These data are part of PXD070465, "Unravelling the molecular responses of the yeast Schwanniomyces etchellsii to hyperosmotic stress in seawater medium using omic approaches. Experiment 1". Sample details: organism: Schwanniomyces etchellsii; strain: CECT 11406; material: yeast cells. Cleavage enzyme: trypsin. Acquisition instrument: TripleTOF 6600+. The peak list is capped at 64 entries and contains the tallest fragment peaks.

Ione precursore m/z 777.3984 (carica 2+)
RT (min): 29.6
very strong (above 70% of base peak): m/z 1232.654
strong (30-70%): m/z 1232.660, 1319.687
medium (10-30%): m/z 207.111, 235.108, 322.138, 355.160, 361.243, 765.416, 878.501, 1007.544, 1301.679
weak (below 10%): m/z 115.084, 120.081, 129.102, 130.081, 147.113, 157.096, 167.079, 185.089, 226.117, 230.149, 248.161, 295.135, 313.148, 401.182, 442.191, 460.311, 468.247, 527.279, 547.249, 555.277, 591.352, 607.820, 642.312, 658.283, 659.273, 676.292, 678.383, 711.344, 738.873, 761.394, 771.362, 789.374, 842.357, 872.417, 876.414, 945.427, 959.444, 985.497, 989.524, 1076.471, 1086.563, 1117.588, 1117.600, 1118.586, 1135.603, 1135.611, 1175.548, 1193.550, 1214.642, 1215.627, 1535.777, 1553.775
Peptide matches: {"SFSPQEISSMVLTK": 0.99}
Molecular formula: C68H112N16O23S; Theoretical neutral mass: 1552.7807 Da; Mass error: +1.0 ppm; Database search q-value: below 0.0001; Neutral mass: 1552.782 Da; Order not shown by the fragments: S1-F2
Peak identities: 120.08 -> immonium F; 129.10 -> y1-H2O; 147.11 -> y1; 207.11 -> a2; 226.12 -> internal PQ; 230.15 -> y2-H2O; 235.11 -> b2; 248.16 -> y2; 313.15 -> internal SPQ; 322.14 -> b3; 355.16 -> internal PQE; 361.24 -> y3; 401.18 -> b4-H2O; 442.19 -> internal SPQE; 460.31 -> y4; 468.25 -> internal PQEI; 547.25 -> b5; 555.28 -> internal PQEIS; 591.35 -> y5; 607.82 -> y11-H2O 2+; 642.31 -> internal PQEISS; 658.28 -> b6-H2O; 659.27 -> b6-NH3; 676.29 -> b6; 678.38 -> y6; 765.42 -> y7; 771.36 -> b7-H2O; 789.37 -> b7; 876.41 -> b8; 878.50 -> y8; 945.43 -> b9-H2O; 989.52 -> y9-H2O; 1007.54 -> y9; 1076.47 -> b10-H2O; 1117.59 -> y10-H2O; 1118.59 -> y10-NH3; 1135.60 -> y10; 1175.55 -> b11-H2O; 1193.55 -> b11; 1214.64 -> y11-H2O; 1215.63 -> y11-NH3; 1232.65 -> y11; 1301.68 -> y12-H2O; 1319.69 -> y12; 1553.78 -> precursor